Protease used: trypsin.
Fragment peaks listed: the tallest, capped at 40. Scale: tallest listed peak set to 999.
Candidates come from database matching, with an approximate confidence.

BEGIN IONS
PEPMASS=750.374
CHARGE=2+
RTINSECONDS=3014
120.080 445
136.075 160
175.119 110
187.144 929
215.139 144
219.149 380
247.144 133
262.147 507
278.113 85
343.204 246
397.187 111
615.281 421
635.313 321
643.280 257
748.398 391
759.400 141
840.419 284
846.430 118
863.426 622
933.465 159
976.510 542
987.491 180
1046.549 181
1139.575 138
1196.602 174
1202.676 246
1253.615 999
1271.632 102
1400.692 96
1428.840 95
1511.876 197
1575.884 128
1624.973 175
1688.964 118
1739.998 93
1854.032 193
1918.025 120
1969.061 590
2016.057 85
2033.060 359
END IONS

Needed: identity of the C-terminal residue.
Arginine [R].

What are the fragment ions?
ion	m/z
y1	175.119
y5	635.313
y6	748.398
y7	863.426
y8	976.510
y9	1139.575
y10	1196.602
y11	1253.615
y12	1400.692
b2	247.144
a2	219.149
internal GGY	278.113
imm F	120.080
imm Y	136.075

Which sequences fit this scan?
VFGGYLDIYEPAR
Confidence: 90%

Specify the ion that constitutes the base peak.
m/z 1253.615 = y11; the last 11 residues (GGYLDIYEPAR), charge 1+.

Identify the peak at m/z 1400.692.
m/z 1400.692 is identified as y12, representing the last 12 residues (FGGYLDIYEPAR), charge 1+.

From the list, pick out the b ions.
b2.

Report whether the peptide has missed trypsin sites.
No.